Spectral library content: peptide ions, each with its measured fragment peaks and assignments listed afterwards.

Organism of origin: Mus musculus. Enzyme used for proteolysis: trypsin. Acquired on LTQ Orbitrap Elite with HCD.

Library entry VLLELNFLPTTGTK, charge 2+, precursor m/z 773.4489
1333.756, 13 y(12)
1221.651, 15
1220.674, 10 y(11)
1091.617, 25 y(10)
979.541, 28
978.526, 48 y(9)
865.474, 14
864.482, 32 y(8)
813.891, 8
717.417, 30 y(7)
687.722, 18
604.333, 64 y(6)
568.287, 9
455.286, 13 b(4)
356.219, 12 int. LLE
326.242, 17 b(3)
243.136, 15 int. LE
213.160, 41 b(2)
185.165, 23 a(2)
181.555, 100
174.229, 7
163.141, 6
157.132, 7
156.686, 8
149.045, 7
146.160, 5
Match confidence: firm, 99%

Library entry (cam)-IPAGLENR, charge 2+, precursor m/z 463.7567
797.486, 5
772.362, 4
757.391, 36
756.399, 81 y(7)
756.247, 4
728.334, 5
684.405, 5
672.744, 4
659.346, 28 y(6)
652.361, 4
628.340, 18
599.299, 5
597.336, 8
588.312, 16 y(5)
572.333, 12
559.316, 7
542.303, 9
515.786, 5
482.305, 7
459.245, 4
446.246, 4
444.293, 6
443.237, 10
430.089, 17
418.202, 4 y(3)
414.235, 8
413.197, 6
384.703, 42
379.200, 22
378.703, 64 y(7)++
378.210, 13 b(4)-H2O
370.177, 4
369.225, 16
361.026, 9
360.029, 14
359.028, 5
342.017, 4
331.209, 8
314.674, 27
303.176, 4
289.161, 7 y(2)
276.063, 5
244.165, 14
232.139, 4
223.063, 5
201.122, 4
199.180, 4
197.128, 4
181.557, 18
175.118, 7 y(1)
171.113, 6 b(1)
169.098, 4 int. PA
147.112, 6
143.117, 100 a(1)
143.105, 5
141.102, 5 int. PA-CO
136.075, 4
133.043, 4
130.086, 4
129.102, 15
127.087, 5
120.081, 5
110.071, 5
105.066, 5
Match confidence: good, 90%

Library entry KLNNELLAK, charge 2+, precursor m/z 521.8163
937.499, 6
914.528, 24 y(8)
896.519, 9 b(8)
828.455, 100
825.480, 13 b(7)
801.445, 19 y(7)
727.408, 22
726.343, 5
718.359, 4
712.392, 4 b(6)
690.827, 7
669.406, 7
656.371, 18
655.311, 4
632.297, 6
619.286, 3
599.316, 5 b(5)
591.234, 4
590.740, 4
543.287, 9
526.262, 9
513.301, 42 p-NH3++
512.786, 7
512.279, 5
504.244, 4
480.602, 5
444.319, 5 y(4)
417.035, 15
415.230, 17
405.727, 3
386.202, 4
368.193, 9
366.177, 4
361.028, 4
358.209, 4
346.975, 4
331.234, 5 y(3)
328.691, 4
315.167, 7
301.060, 29
299.062, 26
297.156, 5
283.049, 10
282.050, 5
281.052, 8
261.156, 5
242.186, 4 b(2)
233.165, 3
218.150, 15 y(2)
214.118, 43
204.135, 3
186.123, 93
185.128, 4
181.564, 7
181.544, 7
169.097, 6
167.055, 5
157.134, 5
149.044, 8
147.113, 13 y(1)
141.102, 3
130.086, 4 y(1)-NH3
129.102, 35 y(1)-H2O
120.081, 4
Match confidence: firm, 99%

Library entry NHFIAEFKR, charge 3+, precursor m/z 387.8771
891.542, 3
820.491, 2
650.362, 15 y(5)
583.300, 3 b(5)
579.324, 9 y(4)
561.305, 6
533.330, 100
524.824, 5
524.315, 6
512.261, 6 b(4)
497.812, 72
489.301, 3
484.325, 6
455.760, 6 y(7)++
454.797, 5
454.286, 12
450.283, 15 y(3)
450.216, 3
445.781, 3
431.724, 2
417.270, 5
399.178, 9 b(3)
386.240, 3
382.535, 5 p-NH3+++ iso1
382.241, 3
382.202, 5 p-NH3+++
382.150, 2 b(3)-NH3
378.736, 6
378.241, 3
376.527, 17
376.199, 3
370.523, 8
368.199, 3
366.492, 3
366.161, 2
362.522, 3
355.071, 6
353.191, 7
349.863, 11 y(8)+++
325.684, 3 y(5)++
316.796, 3
303.215, 10 y(2)
281.161, 4 y(4)-H2O++
272.170, 2
261.159, 3
252.109, 11 b(2)
244.165, 2
242.636, 8
235.082, 10 b(2)-NH3
233.165, 10
225.644, 21 y(3)++
224.115, 3 a(2)
185.165, 8
181.561, 5
175.119, 20 y(1)
173.128, 2
169.097, 7
147.112, 4
143.118, 6
141.102, 14
130.086, 3
129.102, 11
120.080, 14 imm(F)
110.071, 5 imm(H)
Match confidence: firm, 99%